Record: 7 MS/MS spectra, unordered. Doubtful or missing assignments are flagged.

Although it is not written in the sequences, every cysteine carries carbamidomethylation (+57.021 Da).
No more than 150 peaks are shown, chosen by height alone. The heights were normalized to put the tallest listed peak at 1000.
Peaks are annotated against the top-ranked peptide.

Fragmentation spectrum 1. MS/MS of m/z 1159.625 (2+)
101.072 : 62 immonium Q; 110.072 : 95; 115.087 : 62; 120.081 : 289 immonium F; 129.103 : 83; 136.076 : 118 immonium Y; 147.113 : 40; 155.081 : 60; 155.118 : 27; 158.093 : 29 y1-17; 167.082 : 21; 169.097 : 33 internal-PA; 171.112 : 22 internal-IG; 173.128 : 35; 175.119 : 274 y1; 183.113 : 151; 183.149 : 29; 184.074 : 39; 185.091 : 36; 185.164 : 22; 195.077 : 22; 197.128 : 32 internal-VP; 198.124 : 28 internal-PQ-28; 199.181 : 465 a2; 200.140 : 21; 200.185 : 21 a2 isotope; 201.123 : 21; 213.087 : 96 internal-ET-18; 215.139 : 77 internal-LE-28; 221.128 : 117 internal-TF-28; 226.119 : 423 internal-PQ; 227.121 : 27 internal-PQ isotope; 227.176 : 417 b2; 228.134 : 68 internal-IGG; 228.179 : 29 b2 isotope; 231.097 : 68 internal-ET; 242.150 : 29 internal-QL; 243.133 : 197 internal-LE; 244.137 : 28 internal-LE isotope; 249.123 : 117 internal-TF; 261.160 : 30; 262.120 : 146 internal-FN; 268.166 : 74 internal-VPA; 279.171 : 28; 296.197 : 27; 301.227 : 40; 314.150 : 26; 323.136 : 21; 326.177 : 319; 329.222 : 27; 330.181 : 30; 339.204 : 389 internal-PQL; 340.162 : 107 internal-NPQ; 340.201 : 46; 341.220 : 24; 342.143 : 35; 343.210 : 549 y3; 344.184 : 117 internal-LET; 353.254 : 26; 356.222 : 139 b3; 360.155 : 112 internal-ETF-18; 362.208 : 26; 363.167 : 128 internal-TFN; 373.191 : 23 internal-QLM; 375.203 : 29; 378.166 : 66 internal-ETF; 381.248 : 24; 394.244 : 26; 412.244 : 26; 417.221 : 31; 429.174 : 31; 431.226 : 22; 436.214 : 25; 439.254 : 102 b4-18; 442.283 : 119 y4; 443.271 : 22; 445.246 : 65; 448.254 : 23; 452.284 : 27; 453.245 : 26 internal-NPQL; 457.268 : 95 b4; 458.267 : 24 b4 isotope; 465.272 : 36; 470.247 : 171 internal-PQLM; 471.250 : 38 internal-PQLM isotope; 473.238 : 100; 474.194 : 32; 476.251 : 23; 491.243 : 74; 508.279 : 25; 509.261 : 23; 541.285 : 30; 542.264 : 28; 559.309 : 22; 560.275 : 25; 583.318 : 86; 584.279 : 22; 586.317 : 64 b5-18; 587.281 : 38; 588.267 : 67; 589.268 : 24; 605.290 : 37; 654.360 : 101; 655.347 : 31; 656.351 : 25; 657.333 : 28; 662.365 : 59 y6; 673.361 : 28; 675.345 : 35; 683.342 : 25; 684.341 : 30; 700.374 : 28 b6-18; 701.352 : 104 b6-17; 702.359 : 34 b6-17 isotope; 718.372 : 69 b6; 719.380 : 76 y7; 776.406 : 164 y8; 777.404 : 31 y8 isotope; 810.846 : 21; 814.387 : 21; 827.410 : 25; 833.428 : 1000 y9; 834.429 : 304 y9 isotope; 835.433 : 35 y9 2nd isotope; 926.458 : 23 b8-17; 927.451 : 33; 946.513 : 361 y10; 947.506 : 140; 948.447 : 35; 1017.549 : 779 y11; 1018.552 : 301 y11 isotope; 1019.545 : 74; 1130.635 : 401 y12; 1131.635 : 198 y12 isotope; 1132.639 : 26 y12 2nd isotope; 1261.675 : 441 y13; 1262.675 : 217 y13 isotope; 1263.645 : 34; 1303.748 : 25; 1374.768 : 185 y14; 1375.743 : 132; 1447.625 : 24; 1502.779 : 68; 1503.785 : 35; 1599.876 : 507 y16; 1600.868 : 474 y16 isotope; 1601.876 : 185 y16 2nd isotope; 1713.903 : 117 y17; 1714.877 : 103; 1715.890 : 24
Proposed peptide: ILETFNPQLMIAIGGGGYVPAR picked at isotope +1
Confidence: 0.99

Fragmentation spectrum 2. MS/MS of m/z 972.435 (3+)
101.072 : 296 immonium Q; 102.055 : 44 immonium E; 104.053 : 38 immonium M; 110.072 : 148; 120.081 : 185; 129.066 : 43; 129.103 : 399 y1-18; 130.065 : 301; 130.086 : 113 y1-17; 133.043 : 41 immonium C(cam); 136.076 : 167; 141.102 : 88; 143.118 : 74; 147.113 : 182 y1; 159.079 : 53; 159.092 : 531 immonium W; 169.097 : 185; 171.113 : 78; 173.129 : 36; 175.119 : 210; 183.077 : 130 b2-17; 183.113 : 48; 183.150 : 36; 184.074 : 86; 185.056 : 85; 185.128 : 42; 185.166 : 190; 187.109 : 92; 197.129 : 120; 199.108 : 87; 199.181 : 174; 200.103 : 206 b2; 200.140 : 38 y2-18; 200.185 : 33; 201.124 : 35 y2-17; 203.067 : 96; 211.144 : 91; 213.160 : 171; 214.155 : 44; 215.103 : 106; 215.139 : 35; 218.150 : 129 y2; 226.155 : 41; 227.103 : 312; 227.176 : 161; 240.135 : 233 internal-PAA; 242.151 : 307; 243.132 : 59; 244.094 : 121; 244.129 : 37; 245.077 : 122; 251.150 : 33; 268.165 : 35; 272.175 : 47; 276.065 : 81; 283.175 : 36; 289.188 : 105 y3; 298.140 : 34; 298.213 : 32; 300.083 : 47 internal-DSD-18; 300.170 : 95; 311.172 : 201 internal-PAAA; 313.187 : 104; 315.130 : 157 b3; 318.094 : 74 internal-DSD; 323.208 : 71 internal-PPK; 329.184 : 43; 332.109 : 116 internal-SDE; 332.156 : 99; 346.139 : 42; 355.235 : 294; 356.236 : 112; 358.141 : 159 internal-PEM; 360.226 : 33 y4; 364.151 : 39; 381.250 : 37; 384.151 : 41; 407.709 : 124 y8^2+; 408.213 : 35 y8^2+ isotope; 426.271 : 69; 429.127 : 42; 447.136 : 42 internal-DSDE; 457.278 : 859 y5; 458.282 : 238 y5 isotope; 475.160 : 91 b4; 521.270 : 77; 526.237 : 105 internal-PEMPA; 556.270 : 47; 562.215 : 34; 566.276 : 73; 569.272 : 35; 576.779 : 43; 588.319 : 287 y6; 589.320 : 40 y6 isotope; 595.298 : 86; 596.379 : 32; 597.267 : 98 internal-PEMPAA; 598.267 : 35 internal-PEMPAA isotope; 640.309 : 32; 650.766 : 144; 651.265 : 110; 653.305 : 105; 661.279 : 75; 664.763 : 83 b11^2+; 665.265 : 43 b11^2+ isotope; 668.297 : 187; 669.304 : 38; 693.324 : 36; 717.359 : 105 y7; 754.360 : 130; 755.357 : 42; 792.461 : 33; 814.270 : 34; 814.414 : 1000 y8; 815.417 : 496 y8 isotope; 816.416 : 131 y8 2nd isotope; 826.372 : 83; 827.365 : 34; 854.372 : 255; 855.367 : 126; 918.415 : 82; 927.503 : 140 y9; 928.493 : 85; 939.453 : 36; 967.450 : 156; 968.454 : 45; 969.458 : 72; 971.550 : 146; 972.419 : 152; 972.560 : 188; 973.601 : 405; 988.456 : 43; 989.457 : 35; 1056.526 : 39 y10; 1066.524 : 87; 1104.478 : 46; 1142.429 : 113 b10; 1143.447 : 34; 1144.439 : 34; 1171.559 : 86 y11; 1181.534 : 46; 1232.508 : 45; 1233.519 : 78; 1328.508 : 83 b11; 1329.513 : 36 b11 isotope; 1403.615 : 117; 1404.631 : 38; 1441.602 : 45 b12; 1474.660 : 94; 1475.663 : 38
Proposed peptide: AQDCPPKDDDWLVDSDELPEMPAAAK picked at isotope +2
Confidence: 0.99

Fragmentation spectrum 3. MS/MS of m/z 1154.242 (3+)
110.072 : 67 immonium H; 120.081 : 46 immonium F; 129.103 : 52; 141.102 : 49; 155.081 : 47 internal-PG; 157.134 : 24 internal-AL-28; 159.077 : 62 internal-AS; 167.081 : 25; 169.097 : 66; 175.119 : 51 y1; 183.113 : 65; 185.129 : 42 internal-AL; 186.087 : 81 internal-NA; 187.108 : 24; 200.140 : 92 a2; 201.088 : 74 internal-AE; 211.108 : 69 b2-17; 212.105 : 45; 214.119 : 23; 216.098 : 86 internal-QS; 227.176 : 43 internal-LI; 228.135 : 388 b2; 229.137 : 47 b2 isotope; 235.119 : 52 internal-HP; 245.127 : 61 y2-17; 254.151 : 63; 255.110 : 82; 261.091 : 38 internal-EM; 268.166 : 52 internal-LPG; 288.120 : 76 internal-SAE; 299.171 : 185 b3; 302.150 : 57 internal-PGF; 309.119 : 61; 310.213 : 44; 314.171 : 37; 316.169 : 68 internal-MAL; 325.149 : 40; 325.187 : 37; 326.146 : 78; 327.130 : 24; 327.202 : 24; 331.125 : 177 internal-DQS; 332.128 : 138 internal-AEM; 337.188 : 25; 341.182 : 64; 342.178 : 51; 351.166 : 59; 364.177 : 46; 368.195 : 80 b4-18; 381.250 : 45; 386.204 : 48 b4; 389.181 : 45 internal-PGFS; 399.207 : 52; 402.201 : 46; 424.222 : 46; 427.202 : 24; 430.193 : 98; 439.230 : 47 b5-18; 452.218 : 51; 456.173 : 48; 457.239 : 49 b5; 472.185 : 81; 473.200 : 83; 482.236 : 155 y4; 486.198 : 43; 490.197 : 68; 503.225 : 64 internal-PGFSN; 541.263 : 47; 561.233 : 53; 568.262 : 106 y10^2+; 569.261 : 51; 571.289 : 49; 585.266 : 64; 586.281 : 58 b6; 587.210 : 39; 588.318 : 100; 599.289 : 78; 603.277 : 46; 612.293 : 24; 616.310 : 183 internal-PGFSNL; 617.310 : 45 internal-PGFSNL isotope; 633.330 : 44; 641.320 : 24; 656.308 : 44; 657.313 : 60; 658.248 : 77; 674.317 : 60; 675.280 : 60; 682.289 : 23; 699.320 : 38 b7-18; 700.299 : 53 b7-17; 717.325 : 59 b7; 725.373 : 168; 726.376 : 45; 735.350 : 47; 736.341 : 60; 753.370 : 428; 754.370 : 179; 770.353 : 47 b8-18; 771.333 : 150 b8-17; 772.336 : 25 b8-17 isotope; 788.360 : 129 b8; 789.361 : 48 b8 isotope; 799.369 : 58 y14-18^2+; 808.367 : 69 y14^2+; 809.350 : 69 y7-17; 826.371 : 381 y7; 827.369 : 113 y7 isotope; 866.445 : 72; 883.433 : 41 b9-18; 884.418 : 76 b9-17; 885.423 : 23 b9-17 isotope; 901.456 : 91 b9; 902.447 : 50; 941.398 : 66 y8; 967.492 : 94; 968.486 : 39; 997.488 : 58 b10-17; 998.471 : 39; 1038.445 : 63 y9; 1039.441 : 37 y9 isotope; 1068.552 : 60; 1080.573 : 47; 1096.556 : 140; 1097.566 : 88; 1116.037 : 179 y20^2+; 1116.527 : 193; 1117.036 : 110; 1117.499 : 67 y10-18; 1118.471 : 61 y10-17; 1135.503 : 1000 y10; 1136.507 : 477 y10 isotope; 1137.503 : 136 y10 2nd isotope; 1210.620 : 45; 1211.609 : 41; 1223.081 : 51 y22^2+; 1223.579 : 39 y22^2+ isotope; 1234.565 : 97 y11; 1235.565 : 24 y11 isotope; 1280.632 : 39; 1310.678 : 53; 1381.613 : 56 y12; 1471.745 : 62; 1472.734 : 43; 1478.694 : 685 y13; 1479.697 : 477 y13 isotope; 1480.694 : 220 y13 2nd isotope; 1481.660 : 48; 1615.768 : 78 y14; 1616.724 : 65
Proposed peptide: LNASAEMALITLPGFSNLHPFVPPDQSEGYSR picked at isotope +2
Confidence: 0.99

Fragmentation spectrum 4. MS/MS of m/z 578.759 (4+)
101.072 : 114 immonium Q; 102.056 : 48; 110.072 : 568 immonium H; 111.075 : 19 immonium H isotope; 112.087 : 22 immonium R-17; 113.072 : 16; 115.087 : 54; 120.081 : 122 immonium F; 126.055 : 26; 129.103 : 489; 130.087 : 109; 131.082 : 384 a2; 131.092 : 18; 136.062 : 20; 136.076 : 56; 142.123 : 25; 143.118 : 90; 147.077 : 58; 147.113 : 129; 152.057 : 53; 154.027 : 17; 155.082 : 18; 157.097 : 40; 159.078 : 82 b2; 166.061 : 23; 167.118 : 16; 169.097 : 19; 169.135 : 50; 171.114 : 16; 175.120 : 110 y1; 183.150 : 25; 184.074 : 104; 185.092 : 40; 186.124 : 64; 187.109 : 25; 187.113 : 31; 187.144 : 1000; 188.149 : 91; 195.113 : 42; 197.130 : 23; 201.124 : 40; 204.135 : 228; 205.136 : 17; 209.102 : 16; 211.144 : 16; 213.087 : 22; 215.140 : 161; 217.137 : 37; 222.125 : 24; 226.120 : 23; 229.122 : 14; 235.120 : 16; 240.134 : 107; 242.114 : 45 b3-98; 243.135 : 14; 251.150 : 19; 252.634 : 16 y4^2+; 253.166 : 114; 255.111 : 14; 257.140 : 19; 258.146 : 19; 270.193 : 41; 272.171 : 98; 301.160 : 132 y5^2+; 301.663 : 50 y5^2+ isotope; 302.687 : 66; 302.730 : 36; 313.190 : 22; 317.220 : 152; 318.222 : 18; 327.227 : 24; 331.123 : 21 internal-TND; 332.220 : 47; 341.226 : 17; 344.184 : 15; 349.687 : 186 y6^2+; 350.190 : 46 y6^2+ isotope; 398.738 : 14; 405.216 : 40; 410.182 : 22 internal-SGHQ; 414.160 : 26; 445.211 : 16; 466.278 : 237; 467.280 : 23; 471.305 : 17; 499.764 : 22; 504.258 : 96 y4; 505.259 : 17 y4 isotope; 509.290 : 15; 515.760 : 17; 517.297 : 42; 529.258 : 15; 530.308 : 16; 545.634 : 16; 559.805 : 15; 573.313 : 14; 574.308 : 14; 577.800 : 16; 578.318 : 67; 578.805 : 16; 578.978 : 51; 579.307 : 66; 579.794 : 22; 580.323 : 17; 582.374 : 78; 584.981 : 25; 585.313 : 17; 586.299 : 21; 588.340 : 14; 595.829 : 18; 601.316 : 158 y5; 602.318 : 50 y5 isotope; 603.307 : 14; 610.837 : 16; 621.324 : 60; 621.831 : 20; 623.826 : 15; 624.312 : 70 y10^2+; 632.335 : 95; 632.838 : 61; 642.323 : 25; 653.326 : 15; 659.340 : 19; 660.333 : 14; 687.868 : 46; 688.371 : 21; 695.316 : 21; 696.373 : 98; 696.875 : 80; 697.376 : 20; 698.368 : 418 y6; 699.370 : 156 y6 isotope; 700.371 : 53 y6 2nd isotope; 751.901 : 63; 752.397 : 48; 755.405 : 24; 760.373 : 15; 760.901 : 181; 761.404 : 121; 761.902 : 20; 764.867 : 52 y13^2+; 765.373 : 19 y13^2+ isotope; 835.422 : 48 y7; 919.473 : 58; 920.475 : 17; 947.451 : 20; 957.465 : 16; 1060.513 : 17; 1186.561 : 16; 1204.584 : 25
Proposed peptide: SAT(ph)TNDIHSGHQFHPPPMTR picked at isotope +1
Confidence: 0.45
Competing matches: SATT(ph)NDIHSGHQFHPPPMTR picked at isotope +1 0.25; S(ph)ATTNDIHSGHQFHPPPMTR picked at isotope +1 0.10

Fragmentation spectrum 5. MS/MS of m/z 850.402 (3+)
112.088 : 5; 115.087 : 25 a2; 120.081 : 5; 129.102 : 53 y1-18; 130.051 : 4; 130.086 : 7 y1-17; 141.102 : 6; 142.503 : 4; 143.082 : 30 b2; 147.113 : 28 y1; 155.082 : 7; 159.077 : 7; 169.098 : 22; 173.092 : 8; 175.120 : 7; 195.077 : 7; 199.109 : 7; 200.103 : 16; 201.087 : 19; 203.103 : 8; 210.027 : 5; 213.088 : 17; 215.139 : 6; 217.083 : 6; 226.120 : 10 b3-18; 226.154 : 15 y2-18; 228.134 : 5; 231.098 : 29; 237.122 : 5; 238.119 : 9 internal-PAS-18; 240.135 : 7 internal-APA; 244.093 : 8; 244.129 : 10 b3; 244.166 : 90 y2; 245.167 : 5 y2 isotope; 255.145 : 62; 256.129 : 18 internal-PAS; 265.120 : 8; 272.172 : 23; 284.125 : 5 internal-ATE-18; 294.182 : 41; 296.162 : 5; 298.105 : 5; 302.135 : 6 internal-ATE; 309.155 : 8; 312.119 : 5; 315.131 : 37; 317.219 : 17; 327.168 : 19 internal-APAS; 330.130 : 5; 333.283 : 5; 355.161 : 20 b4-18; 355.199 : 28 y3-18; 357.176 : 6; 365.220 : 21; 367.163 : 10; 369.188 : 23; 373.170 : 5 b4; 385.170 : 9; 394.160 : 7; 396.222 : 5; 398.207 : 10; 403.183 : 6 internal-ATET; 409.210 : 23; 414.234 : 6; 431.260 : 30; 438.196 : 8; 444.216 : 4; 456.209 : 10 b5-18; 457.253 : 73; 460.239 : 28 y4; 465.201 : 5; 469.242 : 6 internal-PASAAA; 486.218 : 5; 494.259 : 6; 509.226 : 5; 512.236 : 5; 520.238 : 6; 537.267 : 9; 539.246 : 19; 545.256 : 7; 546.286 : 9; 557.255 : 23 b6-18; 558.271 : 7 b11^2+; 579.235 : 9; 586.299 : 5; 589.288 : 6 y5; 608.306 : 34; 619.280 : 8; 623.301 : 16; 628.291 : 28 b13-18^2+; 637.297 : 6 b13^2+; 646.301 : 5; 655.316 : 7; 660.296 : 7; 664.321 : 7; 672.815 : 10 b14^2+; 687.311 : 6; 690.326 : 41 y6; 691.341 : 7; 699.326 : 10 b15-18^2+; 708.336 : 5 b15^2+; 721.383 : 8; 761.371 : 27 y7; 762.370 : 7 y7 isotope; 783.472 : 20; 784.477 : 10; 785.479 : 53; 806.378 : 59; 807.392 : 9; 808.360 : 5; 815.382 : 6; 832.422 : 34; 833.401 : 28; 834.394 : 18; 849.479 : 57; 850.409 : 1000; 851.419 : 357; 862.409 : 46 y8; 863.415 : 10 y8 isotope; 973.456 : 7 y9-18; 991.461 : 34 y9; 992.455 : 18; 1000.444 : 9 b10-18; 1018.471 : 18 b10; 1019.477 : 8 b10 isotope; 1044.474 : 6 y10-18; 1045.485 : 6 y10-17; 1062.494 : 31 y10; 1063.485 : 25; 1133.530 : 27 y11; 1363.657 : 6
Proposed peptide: AATETTDEKAPASAAAAETATESEPK picked at isotope +1
Confidence: 0.99

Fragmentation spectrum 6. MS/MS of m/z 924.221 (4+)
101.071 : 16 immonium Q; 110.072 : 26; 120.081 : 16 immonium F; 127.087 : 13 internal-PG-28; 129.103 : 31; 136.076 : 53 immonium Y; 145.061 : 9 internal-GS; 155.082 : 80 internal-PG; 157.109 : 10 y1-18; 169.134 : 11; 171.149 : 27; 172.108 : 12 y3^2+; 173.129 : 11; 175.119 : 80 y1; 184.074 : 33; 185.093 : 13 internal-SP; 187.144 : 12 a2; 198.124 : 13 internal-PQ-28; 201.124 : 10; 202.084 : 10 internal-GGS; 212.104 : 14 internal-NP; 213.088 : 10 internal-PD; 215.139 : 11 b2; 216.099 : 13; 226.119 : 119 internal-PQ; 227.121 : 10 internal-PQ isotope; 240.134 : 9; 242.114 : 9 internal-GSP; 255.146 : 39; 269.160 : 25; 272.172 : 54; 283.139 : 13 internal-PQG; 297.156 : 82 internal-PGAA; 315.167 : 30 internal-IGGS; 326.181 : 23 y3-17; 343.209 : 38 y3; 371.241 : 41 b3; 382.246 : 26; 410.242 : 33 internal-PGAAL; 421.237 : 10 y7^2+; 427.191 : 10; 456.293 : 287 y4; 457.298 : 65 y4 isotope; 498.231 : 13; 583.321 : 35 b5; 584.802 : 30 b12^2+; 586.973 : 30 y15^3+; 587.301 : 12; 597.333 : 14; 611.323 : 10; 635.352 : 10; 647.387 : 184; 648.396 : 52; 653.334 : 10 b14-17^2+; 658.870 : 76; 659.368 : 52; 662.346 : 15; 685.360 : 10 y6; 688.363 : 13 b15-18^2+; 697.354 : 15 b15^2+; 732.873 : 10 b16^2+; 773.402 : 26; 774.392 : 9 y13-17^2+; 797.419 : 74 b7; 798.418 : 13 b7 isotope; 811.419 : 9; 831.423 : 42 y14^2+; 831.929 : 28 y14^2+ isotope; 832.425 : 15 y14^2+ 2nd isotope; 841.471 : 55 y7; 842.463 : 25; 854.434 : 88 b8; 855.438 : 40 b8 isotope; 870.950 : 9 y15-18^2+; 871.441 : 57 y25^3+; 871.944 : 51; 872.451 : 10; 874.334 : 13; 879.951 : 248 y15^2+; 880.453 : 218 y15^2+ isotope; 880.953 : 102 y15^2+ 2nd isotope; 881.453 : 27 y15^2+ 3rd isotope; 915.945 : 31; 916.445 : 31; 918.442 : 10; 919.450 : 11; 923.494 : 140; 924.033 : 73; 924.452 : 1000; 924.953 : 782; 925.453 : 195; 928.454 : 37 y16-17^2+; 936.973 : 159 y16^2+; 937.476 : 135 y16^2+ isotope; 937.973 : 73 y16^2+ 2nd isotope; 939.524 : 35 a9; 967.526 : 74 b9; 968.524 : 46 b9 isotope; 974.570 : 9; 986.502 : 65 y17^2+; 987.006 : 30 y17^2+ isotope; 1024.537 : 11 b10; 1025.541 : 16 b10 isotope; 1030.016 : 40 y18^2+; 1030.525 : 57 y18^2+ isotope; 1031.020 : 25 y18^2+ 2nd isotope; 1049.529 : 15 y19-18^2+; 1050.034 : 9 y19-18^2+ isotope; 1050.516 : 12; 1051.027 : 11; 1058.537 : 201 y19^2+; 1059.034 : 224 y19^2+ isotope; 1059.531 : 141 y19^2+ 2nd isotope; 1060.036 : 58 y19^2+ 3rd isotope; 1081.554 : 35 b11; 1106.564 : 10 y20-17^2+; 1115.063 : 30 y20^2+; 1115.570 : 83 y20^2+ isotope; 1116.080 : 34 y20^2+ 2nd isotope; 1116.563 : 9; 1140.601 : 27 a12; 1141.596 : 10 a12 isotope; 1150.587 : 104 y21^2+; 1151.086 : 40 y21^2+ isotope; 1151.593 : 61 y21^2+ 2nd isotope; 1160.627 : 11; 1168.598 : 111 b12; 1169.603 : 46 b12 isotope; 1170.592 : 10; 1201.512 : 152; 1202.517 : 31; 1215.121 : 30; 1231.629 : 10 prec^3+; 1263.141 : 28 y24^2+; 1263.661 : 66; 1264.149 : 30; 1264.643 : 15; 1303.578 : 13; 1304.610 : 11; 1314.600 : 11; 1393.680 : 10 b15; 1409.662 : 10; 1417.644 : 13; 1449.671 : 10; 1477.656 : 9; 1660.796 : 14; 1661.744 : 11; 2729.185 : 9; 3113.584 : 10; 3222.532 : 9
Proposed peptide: TIRPDVDGIGGSPGAALGSVNPPQGLYFDRNDLPAR picked at isotope +1
Confidence: 0.98

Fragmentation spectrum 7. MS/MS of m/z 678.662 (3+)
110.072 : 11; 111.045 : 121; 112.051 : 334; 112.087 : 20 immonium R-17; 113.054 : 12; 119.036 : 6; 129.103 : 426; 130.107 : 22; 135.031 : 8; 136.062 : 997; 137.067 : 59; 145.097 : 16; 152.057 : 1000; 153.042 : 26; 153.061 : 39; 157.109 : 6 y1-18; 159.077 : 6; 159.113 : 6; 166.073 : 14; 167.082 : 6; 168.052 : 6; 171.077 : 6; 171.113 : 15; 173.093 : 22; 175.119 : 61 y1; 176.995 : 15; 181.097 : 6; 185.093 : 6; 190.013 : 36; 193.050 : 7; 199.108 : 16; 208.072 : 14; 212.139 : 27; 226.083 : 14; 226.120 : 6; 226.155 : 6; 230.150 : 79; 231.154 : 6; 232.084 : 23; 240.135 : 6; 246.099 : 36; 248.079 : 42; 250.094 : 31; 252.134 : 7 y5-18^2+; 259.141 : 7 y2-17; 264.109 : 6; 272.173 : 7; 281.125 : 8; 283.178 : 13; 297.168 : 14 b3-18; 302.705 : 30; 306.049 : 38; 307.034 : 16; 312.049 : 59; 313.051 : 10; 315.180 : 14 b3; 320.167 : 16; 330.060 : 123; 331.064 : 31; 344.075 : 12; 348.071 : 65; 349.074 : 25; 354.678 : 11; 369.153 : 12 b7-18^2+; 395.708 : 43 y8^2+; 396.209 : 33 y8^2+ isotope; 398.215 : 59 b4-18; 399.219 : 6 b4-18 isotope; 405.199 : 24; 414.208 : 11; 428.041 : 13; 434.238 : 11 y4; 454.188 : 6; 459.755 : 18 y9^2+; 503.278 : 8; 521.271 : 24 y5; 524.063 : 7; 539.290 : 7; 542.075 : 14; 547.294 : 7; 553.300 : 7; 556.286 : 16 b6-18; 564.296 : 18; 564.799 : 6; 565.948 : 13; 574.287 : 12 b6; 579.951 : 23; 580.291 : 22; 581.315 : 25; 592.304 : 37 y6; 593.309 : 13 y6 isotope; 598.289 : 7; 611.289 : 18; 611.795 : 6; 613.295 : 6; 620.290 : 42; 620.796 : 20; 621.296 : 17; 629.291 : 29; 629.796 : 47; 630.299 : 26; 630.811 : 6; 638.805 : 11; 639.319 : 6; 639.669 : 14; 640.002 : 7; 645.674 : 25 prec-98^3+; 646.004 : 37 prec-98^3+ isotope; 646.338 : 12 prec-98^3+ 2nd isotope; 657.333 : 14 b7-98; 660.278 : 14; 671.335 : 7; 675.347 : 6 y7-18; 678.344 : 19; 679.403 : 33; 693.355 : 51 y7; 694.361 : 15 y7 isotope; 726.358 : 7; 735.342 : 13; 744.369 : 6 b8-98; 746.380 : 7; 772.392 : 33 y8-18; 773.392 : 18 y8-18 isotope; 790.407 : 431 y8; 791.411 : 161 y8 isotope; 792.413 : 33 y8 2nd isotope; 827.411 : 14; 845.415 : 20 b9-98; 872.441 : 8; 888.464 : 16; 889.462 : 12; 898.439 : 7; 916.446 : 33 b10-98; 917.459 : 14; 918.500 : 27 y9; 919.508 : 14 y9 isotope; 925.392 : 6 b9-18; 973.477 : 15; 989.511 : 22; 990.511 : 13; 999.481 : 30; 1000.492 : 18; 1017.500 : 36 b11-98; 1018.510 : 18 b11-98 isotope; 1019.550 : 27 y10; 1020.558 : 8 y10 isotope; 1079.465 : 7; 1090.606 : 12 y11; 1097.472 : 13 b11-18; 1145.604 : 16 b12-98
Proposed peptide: RSATGTT(ph)STATKPTASSATR picked at isotope +1
Confidence: 0.30
Competing matches: RSATGTTS(ph)TATKPTASSATR picked at isotope +1 0.25; RSAT(ph)GTTSTATKPTASSATR picked at isotope +1 0.15; RSATGTTST(ph)ATKPTASSATR picked at isotope +1 0.15

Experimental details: The sample derives from Neurospora crassa. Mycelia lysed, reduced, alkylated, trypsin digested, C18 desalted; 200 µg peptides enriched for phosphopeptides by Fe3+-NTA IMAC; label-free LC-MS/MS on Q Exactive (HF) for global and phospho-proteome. Protein digestion was performed with trypsin.